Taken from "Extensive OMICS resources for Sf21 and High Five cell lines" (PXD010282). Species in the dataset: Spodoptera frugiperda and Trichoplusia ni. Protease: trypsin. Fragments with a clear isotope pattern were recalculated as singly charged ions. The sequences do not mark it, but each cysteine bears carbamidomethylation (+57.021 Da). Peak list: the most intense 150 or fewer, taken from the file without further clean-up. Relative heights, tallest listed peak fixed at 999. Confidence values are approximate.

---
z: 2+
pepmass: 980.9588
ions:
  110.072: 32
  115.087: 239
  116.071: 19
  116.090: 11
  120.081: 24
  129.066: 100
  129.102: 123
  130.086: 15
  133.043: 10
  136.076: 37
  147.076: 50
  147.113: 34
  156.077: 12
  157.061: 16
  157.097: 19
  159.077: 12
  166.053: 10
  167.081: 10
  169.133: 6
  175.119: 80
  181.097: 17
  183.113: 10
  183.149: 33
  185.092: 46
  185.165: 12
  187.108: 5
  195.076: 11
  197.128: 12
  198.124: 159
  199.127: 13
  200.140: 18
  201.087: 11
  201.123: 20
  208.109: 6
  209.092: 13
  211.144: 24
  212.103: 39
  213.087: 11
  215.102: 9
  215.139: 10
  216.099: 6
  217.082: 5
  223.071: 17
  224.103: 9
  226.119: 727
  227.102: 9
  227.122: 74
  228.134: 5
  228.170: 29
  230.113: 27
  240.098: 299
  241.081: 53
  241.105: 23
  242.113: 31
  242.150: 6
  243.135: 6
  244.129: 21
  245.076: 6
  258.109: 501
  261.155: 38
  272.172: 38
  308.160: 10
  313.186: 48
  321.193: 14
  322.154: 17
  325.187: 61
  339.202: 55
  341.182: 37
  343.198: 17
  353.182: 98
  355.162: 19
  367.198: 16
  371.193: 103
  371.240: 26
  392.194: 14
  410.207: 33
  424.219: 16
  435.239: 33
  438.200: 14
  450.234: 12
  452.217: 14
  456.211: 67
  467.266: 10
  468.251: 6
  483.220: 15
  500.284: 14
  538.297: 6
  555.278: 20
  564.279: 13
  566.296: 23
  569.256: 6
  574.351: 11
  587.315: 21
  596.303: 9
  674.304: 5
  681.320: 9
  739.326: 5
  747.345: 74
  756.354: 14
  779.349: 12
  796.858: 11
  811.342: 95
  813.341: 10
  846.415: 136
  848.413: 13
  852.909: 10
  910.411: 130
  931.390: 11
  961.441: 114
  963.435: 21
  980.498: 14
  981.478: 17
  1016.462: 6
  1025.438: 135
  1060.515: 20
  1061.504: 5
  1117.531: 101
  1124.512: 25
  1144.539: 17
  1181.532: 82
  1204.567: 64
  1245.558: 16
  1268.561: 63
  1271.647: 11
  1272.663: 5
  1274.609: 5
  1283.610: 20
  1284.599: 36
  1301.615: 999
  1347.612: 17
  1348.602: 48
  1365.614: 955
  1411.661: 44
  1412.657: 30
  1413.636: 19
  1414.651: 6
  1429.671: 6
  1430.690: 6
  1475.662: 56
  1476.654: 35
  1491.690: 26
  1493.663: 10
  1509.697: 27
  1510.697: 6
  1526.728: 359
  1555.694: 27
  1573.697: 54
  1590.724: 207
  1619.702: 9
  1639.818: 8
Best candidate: EQLPQPSGVDVCSEIM(ox)R, probability 0.99
Elemental formula: C80H133N23O30S2 | Theoretical neutral mass: 1959.9030 Da | Error: +0.0 ppm | Share of listed intensity explained: 79% | Backbone bonds with an ion: 14 of 16
Fragment matches:
ion	m/z
GV-CO internal	129.102
imm. C(cam)	133.043
GV internal	157.097
PS-H2O internal	167.081
y1	175.119
LP-CO internal	183.149
PS internal	185.092
VD-CO internal	187.108
PQ-CO internal	198.124
PQ-CO internal iso1	199.127
LP internal	211.144
VD internal	215.102
EI-CO internal	215.139
SE internal	217.082
PSG-H2O internal	224.103
PQ internal	226.119
PQ internal iso1	227.122
a2	230.113
b2-H2O	240.098
b2-NH3	241.081
PSG internal	242.113
QL internal	242.150
EI internal	243.135
SGV internal	244.129
b2	258.109
y2	322.154
QLP internal	339.202
PSGV internal	341.182
a3	343.198
b3-H2O	353.182
b3	371.193
y3-CH4SO	371.240
PQPS internal	410.207
y3	435.239
b4-H2O	450.234
PSGVD internal	456.211
y4-CH4SO	500.284
PSGVDV internal	555.278
y4	564.279
PQPSGV internal	566.296
y5-CH4SO	587.315
b5	596.303
y12-H2O^2	674.304
y13^2	747.345
y6	811.342
y7-CH4SO	846.415
y7	910.411
y8-CH4SO	961.441
y8	1025.438
y9-CH4SO	1060.515
y10-CH4SO	1117.531
y9	1124.512
y10	1181.532
y11-CH4SO	1204.567
y11	1268.561
y12-CH4SO	1301.615
y12-H2O	1347.612
y12	1365.614
y13-CH4SO	1429.671
y13-H2O	1475.662
y13-H2O iso1	1476.654
y13	1493.663
y14-CH4SO	1526.728
y14-NH3	1573.697
y14	1590.724
y15-CH4SO	1639.818